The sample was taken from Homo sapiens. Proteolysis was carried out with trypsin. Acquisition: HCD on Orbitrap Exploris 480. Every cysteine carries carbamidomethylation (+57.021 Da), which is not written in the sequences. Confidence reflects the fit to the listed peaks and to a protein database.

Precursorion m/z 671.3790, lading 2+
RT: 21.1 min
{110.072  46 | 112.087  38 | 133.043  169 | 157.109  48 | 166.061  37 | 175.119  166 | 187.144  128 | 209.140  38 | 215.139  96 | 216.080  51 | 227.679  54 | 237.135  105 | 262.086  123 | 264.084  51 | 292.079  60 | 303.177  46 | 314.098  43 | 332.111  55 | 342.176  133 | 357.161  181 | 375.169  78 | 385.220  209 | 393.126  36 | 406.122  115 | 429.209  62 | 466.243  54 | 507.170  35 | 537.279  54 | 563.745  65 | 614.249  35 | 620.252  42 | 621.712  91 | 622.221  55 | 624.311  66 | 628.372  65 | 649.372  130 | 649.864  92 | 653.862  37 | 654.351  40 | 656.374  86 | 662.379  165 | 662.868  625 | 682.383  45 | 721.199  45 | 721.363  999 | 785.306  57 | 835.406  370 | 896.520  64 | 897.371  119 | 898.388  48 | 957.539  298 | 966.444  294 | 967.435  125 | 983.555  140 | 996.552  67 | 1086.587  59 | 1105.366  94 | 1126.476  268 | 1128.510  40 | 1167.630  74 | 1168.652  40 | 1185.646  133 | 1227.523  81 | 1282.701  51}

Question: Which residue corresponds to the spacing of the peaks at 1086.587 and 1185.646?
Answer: The distance between the peaks is 99.059, which fits the residue mass of valine (V), 99.068.

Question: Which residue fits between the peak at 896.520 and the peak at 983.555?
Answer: The spacing comes out at 87.035. That corresponds to serine (S), residue mass 87.032.

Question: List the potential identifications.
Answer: RVEPTVTISPSR
Assignment confidence: very strong
Close rivals: nothing close

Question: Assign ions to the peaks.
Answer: imm(R-NH3) at 112.087; y(1)-H2O at 157.109; y(1) at 175.119; y(3)-NH3 at 342.176; b(3) at 385.220; y(4)-NH3 at 429.209; p-H2O 2+ at 662.379; p-NH3 2+ at 662.868; b(6) at 682.383; b(8) at 896.520; y(9) at 957.539; b(9) at 983.555; y(10) at 1086.587; b(11) at 1167.630; y(11) at 1185.646
Likely interfering peptide: ITCMNPSAYQR, charge 2, m/z 670.81; its peaks: b(2) at 215.139; y(2) at 303.177; b(3) at 375.169; y(3) at 466.243; y(4) at 537.279; b(5) at 620.252; y(5) at 624.311; y(6) at 721.363; y(7) at 835.406; y(8) at 966.444; y(9) at 1126.476; y(10) at 1227.523